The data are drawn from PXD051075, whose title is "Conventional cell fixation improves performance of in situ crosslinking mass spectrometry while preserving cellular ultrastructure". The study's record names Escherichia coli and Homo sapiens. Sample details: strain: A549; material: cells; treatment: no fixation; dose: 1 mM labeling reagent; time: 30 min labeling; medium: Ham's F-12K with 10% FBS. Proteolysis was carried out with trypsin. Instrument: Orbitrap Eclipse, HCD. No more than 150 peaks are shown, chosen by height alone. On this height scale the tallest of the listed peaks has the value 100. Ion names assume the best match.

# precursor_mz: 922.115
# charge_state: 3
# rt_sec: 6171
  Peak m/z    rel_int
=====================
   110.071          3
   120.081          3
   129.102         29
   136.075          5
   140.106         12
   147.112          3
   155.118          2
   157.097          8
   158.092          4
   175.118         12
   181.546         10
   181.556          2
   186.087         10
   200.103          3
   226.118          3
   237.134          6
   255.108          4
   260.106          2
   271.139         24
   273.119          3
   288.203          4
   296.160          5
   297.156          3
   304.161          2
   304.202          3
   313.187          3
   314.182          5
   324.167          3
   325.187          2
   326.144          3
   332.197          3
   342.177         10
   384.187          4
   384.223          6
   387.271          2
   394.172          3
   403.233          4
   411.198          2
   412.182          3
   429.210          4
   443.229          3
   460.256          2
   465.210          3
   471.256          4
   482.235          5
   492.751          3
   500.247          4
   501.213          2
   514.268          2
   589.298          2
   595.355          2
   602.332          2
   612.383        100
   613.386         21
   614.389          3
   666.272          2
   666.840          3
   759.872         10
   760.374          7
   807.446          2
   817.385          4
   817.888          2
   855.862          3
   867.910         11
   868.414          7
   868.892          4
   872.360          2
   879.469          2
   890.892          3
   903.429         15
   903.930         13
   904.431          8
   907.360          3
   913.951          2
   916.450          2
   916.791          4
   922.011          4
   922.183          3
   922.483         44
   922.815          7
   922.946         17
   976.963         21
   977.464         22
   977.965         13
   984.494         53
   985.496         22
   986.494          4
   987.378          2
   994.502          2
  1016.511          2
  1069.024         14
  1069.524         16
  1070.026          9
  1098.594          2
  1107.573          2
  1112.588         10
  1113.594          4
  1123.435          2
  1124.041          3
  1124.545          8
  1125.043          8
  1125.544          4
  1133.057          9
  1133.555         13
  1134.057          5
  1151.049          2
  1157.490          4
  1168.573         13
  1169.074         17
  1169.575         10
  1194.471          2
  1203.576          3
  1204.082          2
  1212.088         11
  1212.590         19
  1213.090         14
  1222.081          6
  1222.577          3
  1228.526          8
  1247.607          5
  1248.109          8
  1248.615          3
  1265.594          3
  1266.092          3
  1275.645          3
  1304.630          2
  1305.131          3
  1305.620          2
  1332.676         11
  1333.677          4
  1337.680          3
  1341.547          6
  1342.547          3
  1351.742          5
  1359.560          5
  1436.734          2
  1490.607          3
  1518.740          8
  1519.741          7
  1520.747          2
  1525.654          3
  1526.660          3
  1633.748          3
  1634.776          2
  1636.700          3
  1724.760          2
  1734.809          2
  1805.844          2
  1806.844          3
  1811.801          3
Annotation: 175.118 [y1], 288.203 [y2], 387.271 [y3], 612.383 [y5], 984.494 [y8], 492.751 [y8^2], 1112.588 [y9], 1275.645 [y10], 1332.676 [y11], 666.840 [y11^2], 1518.740 [y13], 759.872 [y13^2], 817.385 [y14^2], 1734.809 [y15], 867.910 [y15^2], 1805.844 [y16], 903.429 [y16^2], 976.963 [y17^2], 1069.024 [y18^2], 1133.057 [y19^2], 1168.573 [y20^2], 1212.088 [y21^2], 1247.607 [y22^2], 1304.630 [y23^2], 157.097 [b2], 271.139 [b3], 342.177 [b4], 429.210 [b5], 500.247 [b6], 158.092 [y1-NH3], 595.355 [y5-NH3], 1124.041 [y19-H2O^2], 1124.545 [y19-NH3^2], 1203.576 [y21-NH3^2], 324.167 [b4-H2O], 411.198 [b5-H2O], 412.182 [b5-NH3], 482.235 [b6-H2O], 129.102 [a2], 314.182 [a4], 916.450 [parent-NH3^3], 186.087 [int. NA], 200.103 [int. AQ], 226.118 [int. PQ], 255.108 [int. NAS-H2O], 273.119 [int. NAS], 304.202 [int. K(prop)F-CO], 313.187 [int. QK(prop)], 325.187 [int. PQV], 332.197 [int. K(prop)F], 384.223 [int. AQK(prop)], 403.233 [int. K(prop)FA], 460.256 [int. QK(prop)F], 471.256 [int. SAQK(prop)], 501.213 [int. KPC(cam)D], 120.081 [imm. F], 136.075 [imm. Y], 613.386 [y5 iso1], 614.389 [y5 iso2], 760.374 [y13^2 iso1], 817.888 [y14^2 iso1], 868.414 [y15^2 iso1], 903.930 [y16^2 iso1], 904.431 [y16^2 iso2], 916.791 [parent-NH3^3 iso1], 977.464 [y17^2 iso1], 977.965 [y17^2 iso2], 985.496 [y8 iso1], 986.494 [y8 iso2], 1069.524 [y18^2 iso1], 1070.026 [y18^2 iso2], 1113.594 [y9 iso1], 1125.043 [y19-NH3^2 iso1], 1125.544 [y19-NH3^2 iso2], 1133.555 [y19^2 iso1], 1134.057 [y19^2 iso2], 1169.074 [y20^2 iso1], 1169.575 [y20^2 iso2], 1204.082 [y21-NH3^2 iso1], 1212.590 [y21^2 iso1], 1213.090 [y21^2 iso2], 1248.109 [y22^2 iso1], 1248.615 [y22^2 iso2], 1305.131 [y23^2 iso1], 1333.677 [y11 iso1], 1519.741 [y13 iso1], 1520.747 [y13 iso2], 1806.844 [y16 iso1]
ID: GVNASAQK(prop)FATDGEGYKPC(cam)DPQVIR
Match confidence: 90%
Modified residues: propionylation on K8 and carbamidomethylation on C19; Chemical formula: C119H186N34O40S; Cleavages seen: 19 of 24; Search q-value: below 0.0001; Protein: Spectrin beta chain, non-erythrocytic 1 (SPTBN1, Q01082); Position in protein: 586-610; Measured neutral mass: 2763.323 Da